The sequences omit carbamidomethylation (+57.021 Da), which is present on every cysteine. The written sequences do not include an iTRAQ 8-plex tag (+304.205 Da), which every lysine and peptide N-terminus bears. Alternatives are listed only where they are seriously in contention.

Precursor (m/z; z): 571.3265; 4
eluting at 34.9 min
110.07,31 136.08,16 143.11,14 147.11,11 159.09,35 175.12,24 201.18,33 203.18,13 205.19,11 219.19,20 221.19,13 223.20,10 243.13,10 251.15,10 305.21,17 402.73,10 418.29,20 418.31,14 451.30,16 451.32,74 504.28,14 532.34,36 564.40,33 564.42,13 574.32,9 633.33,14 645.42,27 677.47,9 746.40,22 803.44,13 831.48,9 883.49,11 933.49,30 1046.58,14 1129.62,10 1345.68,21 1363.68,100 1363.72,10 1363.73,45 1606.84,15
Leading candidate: ERVDELTTDLEILK 99%
Chemical formula: C86[13C]14H172N24[15N]2O33
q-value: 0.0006
Residues whose order the peaks leave open: E1-D4, T8-D9, L10-E11
Fragment matches:
110.07,31 [?] 136.08,16 [?] 143.11,14 [?] 147.11,11 [?] 159.09,35 [?] 175.12,24 [?] 201.18,33 [?] 203.18,13 [?] 205.19,11 [?] 219.19,20 [?] 221.19,13 [?] 223.20,10 [?] 243.13,10 [?] 251.15,10 [?] 305.21,17 [?] 402.73,10 [b4++] 418.29,20 [?] 418.31,14 [?] 451.30,16 [?] 451.32,74 [y1+] 504.28,14 [?] 532.34,36 [?] 564.40,33 [y2+] 564.42,13 [?] 574.32,9 [b7++] 633.33,14 [?] 645.42,27 [?] 677.47,9 [y3+] 746.40,22 [?] 803.44,13 [?] 831.48,9 [?] 883.49,11 [?] 933.49,30 [b5+] 1046.58,14 [b6+] 1129.62,10 [b7-H2O+] 1345.68,21 [b9-H2O+] 1363.68,100 [?] 1363.72,10 [b9+] 1363.73,45 [?] 1606.84,15 [?]

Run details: Organism: Felis catus. Tissue lysed in urea/thiourea, trypsin digestion, 8-plex iTRAQ labelling, SCX into 20 fractions, nanoLC on C18, TripleTOF 5600 data-dependent acquisition. The sample: time: 7 days post-infection. The protein sample was treated with trypsin for digestion. Note that the instrument was TripleTOF 5600.